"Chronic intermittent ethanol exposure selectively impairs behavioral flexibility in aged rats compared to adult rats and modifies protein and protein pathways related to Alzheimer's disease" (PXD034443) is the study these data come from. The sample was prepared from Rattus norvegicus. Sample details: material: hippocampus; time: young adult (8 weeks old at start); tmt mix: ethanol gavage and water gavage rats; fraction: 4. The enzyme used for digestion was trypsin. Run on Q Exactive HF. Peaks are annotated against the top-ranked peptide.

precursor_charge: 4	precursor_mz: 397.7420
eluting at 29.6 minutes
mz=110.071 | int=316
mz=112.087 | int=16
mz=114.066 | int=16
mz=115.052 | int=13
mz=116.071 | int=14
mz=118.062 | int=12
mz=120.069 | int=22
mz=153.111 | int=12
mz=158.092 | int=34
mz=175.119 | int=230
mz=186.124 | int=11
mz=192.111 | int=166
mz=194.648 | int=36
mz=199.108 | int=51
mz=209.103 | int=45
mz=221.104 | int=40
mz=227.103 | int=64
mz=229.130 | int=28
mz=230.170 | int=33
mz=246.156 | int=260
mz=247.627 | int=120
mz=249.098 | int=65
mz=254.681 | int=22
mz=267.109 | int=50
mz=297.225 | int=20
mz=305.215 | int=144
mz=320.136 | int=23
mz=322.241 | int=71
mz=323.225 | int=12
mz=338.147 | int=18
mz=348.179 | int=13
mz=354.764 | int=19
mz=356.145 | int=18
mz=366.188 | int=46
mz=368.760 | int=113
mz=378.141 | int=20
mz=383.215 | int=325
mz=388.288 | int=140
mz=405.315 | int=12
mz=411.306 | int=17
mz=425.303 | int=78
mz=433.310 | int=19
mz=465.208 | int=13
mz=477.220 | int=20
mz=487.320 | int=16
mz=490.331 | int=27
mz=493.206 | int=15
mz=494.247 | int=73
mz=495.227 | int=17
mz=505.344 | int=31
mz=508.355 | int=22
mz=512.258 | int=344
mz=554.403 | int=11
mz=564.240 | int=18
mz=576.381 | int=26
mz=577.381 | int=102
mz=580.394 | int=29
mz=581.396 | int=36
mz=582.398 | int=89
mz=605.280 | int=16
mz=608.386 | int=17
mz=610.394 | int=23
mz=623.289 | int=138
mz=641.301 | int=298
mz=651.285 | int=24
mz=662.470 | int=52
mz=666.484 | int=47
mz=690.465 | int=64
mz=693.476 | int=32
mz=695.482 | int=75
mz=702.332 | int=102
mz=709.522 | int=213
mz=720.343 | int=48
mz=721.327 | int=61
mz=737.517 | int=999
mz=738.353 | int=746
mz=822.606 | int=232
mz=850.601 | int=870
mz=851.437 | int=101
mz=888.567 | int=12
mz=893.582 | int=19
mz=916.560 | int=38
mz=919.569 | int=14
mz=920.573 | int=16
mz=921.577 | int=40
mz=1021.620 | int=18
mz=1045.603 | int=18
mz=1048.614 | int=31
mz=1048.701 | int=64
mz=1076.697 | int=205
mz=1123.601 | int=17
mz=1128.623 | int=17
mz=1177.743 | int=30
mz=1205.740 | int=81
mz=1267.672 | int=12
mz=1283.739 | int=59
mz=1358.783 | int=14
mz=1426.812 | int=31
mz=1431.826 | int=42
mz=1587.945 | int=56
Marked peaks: y1 = 175.119, y2 = 246.156, y3 = 383.215, y3 2+ = 192.111, y4 = 512.258, y5 = 641.301, y6 = 738.353, y7 = 851.437, b1 = 737.517, b2 = 850.601, b4 = 1076.697, b5 = 1205.740, y1-NH3 = 158.092, y2-NH3 = 229.130, y3-NH3 = 366.188, y4-H2O = 494.247, y4-NH3 = 495.227, y4-H2O 2+ = 247.627, y5-H2O = 623.289, y6-H2O = 720.343, y6-NH3 = 721.327, a1 = 709.522, a2 = 822.606, a4 = 1048.701, a5 = 1177.743, prec = 1587.945, int. PE-CO = 199.108, int. HA = 209.103, int. PE = 227.103, int. EH-H2O = 249.098, int. EH = 267.109, int. EHA-H2O = 320.136, int. EHA = 338.147, int. PEE = 356.145, int. PEEH = 493.206, int. PEEHA = 564.240, immonium H = 110.071, immonium R-NH3 = 112.087, whole tag = 305.215
Best candidate: (tmtpro)-K(tmtpro)LPEEHAR, 0.99
Monoisotopic mass: 1586.9390 Da; Intensity explained: 77%; Bonds covered: 7 of 7; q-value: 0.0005; Stretches of unproven order: none